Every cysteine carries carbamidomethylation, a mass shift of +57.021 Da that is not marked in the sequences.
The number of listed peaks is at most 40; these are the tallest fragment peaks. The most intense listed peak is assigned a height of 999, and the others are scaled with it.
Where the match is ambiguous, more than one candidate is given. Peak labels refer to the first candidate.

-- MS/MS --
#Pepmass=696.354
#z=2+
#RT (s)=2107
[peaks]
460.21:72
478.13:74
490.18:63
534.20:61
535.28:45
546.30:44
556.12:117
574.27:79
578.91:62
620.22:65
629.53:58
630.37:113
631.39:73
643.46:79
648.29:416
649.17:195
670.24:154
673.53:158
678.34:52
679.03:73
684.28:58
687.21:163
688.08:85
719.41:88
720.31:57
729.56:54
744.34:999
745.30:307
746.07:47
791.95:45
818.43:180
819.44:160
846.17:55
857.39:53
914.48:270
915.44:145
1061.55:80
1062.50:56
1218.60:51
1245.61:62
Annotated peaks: 460.21 b5-18; 478.13 b5; 534.20 y4; 620.22 a7; 630.37 y5-17 or b7-18; 648.29 b7; 649.17 b7 13C; 687.21 parent-18^2; 744.34 y6; 857.39 y7; 914.48 y8; 915.44 y8 13C; 1061.55 y9; 1062.50 y9 13C
Peptide: SAGDFGLPLEMVR
Estimated probability: 50%
Alternatives: SAGDFGIPLEMVR (50%)

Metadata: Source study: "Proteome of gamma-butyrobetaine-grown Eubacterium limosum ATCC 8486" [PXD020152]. Organism(s): Eubacterium limosum. Recorded for this sample: strain: ATCC 8486; genome: CP019962.1; material: cells; treatment: gamma-butyrobetaine as growth substrate; dose: 50 mM; medium: defined anaerobic low salt medium. Peptides were produced with trypsin as the protease. The data come from Orbitrap Fusion. Low-resolution MS/MS; allow 0.5 m/z on fragment masses.